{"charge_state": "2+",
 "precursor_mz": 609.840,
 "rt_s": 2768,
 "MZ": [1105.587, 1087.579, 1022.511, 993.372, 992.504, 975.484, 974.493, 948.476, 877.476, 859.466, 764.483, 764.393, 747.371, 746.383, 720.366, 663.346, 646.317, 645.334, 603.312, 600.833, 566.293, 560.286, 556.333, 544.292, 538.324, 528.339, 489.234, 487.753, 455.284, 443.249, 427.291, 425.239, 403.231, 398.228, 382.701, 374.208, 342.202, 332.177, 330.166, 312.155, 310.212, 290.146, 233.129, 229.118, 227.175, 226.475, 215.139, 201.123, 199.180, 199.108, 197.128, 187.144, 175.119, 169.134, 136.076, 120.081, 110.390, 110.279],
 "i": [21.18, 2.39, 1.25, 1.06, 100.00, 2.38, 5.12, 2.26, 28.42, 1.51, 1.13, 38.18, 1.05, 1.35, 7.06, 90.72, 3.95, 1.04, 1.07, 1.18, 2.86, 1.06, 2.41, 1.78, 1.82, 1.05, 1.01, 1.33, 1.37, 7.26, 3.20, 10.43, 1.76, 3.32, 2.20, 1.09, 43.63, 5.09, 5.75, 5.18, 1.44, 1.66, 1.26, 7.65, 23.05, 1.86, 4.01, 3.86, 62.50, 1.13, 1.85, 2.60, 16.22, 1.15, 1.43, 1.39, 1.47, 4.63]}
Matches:
1. ILDLTPYLDR	99%
PTMs: none; Molecular formula: C56H91N13O17; Monoisotopic mass: 1217.6656 Da; Intensity explained: 92%; Bond coverage: 9 of 9; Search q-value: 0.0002; Measured neutral mass: 1217.665 Da; Stretches of unproven order: none
Peaks accounted for: {"175.119": "y1", "290.146": "y2", "403.231": "y3", "566.293": "y4", "663.346": "y5", "332.177": "y5^2+", "764.393": "y6", "382.701": "y6^2+", "877.476": "y7", "992.504": "y8", "1105.587": "y9", "227.175": "b2", "342.202": "b3", "455.284": "b4", "556.333": "b5", "645.334": "y5-H2O", "646.317": "y5-NH3", "746.383": "y6-H2O", "747.371": "y6-NH3", "859.466": "y7-H2O", "974.493": "y8-H2O", "975.484": "y8-NH3", "487.753": "y8-H2O^2+", "1087.579": "y9-H2O", "544.292": "y9-H2O^2+", "538.324": "b5-H2O", "199.180": "a2", "427.291": "a4", "528.339": "a5", "600.833": "precursor-H2O^2+", "187.144": "int. LT-CO", "197.128": "int. LT-H2O", "199.108": "int. TP", "201.123": "int. LD-CO", "215.139": "int. LT", "229.118": "int. LD", "312.155": "int. DLT-H2O", "330.166": "int. DLT", "374.208": "int. PYL", "443.249": "int. LDLT", "489.234": "int. PYLD", "136.076": "immonium Y"}

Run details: The digestion used trypsin. Run on Orbitrap Exploris 480, fragmented with HCD.